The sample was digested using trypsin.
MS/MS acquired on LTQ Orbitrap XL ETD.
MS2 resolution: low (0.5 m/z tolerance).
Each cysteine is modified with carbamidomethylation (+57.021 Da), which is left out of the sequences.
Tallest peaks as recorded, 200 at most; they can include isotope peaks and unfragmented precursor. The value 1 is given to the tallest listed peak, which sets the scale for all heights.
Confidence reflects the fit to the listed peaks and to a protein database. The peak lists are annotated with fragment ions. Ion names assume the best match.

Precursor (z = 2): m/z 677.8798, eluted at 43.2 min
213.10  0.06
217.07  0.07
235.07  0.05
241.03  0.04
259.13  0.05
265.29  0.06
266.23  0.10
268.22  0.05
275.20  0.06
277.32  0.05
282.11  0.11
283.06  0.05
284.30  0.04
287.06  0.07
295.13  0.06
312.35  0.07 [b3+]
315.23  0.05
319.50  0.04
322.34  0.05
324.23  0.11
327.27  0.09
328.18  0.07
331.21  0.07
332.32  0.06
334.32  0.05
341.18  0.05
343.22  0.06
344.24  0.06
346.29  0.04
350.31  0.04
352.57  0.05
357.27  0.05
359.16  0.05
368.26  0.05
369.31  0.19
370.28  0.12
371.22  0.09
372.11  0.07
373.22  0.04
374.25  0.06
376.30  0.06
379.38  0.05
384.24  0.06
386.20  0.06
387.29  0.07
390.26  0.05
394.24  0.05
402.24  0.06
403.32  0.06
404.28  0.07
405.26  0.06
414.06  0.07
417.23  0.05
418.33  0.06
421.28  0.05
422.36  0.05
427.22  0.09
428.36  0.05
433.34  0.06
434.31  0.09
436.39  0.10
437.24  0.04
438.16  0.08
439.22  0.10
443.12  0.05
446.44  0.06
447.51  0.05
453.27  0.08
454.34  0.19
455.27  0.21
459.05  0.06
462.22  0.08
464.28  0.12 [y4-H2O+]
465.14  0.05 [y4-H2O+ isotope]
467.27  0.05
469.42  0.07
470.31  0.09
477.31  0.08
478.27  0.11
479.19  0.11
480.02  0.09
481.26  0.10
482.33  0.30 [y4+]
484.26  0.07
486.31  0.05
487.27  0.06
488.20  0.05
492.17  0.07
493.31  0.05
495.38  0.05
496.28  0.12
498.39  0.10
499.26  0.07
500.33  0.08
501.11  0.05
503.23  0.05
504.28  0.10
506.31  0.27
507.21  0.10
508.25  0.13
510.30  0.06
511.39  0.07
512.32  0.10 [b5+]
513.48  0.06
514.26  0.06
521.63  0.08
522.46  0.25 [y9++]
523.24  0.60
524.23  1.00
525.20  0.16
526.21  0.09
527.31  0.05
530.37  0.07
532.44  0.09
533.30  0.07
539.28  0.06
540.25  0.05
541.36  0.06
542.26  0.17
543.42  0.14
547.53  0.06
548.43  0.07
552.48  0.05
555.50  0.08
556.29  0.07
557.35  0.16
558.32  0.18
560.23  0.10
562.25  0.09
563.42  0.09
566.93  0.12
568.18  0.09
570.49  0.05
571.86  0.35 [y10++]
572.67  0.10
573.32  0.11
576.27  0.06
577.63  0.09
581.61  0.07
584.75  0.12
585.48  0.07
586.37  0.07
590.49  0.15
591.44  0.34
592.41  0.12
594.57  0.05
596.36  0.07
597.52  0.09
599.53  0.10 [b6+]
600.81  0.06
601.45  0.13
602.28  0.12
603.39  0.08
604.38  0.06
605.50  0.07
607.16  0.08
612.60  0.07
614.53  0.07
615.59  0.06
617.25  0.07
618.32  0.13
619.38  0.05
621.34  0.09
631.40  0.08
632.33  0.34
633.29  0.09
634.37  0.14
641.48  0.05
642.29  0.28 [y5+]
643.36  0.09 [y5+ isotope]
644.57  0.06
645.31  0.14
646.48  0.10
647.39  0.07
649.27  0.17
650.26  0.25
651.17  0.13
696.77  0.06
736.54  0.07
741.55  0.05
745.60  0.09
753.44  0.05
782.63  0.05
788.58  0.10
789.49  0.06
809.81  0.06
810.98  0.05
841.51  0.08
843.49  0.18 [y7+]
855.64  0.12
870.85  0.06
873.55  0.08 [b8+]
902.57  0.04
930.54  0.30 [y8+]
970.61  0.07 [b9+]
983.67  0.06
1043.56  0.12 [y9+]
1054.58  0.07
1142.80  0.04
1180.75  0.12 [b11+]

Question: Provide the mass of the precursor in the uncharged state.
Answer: First m/z − 1.00728, then × 2: 1353.745 Da.

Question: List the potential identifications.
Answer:
  LVVISSNCPPIR (99%)

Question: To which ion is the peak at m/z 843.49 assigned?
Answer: The signal at m/z 843.49 is annotated y7+: the last 7 residues (SNCPPIR), charge 1+.

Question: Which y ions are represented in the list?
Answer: y4, y5, y7, y8, y9 and y10.

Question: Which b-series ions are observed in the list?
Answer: b3, b5, b6, b8, b9 and b11.

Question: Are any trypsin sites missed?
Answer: Zero missed sites.